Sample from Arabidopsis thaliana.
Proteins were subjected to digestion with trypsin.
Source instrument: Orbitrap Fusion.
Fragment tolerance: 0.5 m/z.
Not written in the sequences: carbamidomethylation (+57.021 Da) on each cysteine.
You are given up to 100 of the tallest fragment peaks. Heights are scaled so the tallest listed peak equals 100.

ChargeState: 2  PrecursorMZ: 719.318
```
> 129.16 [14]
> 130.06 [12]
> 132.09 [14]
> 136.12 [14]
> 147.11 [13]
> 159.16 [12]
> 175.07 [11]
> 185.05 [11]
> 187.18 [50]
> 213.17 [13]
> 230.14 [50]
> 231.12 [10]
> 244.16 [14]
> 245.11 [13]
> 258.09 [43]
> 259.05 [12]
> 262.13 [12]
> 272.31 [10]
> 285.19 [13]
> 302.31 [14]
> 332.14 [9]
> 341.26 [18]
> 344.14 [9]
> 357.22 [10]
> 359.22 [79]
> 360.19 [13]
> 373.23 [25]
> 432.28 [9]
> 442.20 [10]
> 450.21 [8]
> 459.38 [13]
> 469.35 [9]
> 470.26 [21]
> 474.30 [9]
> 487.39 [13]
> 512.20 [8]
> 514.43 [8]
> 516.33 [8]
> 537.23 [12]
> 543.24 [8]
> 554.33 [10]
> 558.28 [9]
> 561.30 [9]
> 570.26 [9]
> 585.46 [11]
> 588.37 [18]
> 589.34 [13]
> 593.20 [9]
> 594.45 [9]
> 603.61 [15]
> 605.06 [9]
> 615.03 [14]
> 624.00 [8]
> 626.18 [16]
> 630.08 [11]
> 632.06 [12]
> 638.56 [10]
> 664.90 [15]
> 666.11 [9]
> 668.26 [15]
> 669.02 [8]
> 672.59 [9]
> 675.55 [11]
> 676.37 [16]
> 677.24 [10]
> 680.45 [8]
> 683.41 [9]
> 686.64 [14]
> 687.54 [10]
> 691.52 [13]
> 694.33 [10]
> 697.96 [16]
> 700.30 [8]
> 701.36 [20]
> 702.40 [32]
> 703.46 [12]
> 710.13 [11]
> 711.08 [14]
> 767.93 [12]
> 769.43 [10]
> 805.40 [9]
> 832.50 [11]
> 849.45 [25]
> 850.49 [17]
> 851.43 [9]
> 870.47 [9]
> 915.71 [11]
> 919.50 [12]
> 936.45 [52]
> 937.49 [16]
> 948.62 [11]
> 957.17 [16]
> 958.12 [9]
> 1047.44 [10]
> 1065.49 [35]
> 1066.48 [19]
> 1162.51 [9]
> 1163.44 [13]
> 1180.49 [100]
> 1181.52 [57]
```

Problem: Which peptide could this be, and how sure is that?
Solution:
1. AWDESFNTQPDK [secure]

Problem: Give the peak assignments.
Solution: y1 at 147.11, y2 at 262.13, y3 at 359.22, y4 at 487.39, y5 at 588.37, y6 at 702.40, y7 at 849.45, y8 at 936.45, y9 at 1065.49, y10 at 1180.49, b2 at 258.09, b3 at 373.23, y1-H2O at 129.16, y2-H2O at 244.16, y3-H2O at 341.26, y4-NH3 at 470.26, y10-H2O at 1162.51, a2 at 230.14, a5 at 561.30, immonium W at 159.16, y3 isotope at 360.19, y6 isotope at 703.46, y7 isotope at 850.49, y8 isotope at 937.49, y9 isotope at 1066.48, y10 isotope at 1181.52

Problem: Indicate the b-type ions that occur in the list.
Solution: b2 and b3.